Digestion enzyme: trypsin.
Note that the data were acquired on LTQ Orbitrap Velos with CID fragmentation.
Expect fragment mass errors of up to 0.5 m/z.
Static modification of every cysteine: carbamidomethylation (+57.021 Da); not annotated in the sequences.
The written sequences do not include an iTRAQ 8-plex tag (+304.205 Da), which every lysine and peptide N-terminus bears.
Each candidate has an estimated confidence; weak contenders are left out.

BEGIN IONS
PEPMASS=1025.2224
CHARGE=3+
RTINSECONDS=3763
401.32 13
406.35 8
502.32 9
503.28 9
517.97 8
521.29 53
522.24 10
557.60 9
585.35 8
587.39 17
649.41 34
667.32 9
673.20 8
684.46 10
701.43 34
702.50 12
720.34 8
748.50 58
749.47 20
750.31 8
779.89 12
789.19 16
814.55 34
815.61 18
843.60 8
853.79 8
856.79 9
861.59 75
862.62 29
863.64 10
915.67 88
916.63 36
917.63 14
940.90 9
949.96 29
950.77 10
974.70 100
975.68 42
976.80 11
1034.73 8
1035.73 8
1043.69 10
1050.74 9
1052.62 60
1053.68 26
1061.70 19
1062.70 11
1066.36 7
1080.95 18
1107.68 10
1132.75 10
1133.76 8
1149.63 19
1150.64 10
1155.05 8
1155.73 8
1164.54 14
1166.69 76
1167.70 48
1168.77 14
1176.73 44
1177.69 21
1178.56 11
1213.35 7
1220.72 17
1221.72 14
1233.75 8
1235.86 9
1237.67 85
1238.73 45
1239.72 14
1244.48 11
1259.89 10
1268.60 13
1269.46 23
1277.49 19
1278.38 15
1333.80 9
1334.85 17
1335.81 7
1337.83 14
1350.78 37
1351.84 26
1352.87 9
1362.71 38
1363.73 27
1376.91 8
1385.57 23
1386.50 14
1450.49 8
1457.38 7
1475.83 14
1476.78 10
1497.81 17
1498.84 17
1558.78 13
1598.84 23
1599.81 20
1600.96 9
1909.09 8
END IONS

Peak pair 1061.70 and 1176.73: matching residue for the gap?
A difference of 115.03 is observed; it matches aspartate (D), residue mass 115.03.

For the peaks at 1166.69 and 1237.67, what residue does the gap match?
Subtraction gives 70.98, which matches the residue mass of alanine (A) (71.04).

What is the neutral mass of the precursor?
It comes to 3072.645 Da, via (m/z − 1.00728) × 3.

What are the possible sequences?
TDQVLLSDGEITFLANHTLNGEILR
Est. probability: 99%

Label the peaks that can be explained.
401.32 (y3+) | 406.35 (b1+) | 503.28 (b2-H2O+) | 521.29 (b2+) | 522.24 (b2+ M+1) | 587.39 (y5+) | 649.41 (b3+) | 684.46 (y6-NH3+) | 701.43 (y6+) | 702.50 (y6+ M+1) | 748.50 (b4+) | 789.19 (b12++) | 814.55 (y7+) | 815.61 (y7+ M+1) | 843.60 (b5-H2O+) | 856.79 (y15++) | 861.59 (b5+) | 915.67 (y8+) | 916.63 (y8+ M+1) | 974.70 (b6+) | 975.68 (b6+ M+1) | 1043.69 (b7-H2O+) | 1050.74 (y19++) | 1052.62 (y9+) | 1053.68 (y9+ M+1) | 1061.70 (b7+) | 1062.70 (b7+ M+1) | 1149.63 (y10-NH3+) | 1150.64 (y10-NH3+ M+1) | 1166.69 (y10+) | 1167.70 (y10+ M+1) | 1176.73 (b8+) | 1177.69 (b8+ M+1) | 1213.35 (y22++) | 1220.72 (y11-NH3+) | 1221.72 (y11-NH3+ M+1) | 1233.75 (b9+) | 1237.67 (y11+) | 1238.73 (y11+ M+1) | 1244.48 (b20++) | 1277.49 (y23++) | 1333.80 (y12-NH3+) | 1334.85 (y24++) | 1350.78 (y12+) | 1351.84 (y12+ M+1) | 1362.71 (b10+) | 1363.73 (b10+ M+1) | 1450.49 (b24++) | 1475.83 (b11+) | 1476.78 (b11+ M+1) | 1497.81 (y13+) | 1498.84 (y13+ M+1) | 1598.84 (y14+) | 1599.81 (y14+ M+1)

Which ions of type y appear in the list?
y3, y5, y6, y7, y8, y9, y10, y11, y12, y13, y14, y15, y19, y22, y23 and y24.

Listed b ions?
b1, b2, b3, b4, b5, b6, b7, b8, b9, b10, b11, b12, b20 and b24.

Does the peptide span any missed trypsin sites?
Zero missed sites.